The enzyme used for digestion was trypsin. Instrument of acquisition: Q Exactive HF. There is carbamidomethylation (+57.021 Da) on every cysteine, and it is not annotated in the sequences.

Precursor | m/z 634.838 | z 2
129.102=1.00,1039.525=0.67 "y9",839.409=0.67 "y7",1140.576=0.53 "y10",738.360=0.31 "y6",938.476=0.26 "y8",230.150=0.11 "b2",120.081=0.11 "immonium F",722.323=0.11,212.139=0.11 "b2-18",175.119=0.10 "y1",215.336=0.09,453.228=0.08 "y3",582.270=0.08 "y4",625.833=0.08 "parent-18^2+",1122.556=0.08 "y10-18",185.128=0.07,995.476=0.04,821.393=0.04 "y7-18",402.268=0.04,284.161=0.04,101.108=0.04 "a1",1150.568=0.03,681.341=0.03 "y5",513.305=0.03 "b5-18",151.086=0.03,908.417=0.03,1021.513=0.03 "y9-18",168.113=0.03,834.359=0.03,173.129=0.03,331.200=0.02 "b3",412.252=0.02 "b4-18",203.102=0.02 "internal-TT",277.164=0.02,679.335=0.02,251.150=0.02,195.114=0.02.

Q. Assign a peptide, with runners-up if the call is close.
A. KTTVTGVEMFR
Estimated confidence: 0.99

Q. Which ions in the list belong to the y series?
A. y1, y3, y4, y5, y6, y7, y8, y9 and y10.

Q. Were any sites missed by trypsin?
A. 1 left uncut: after K1.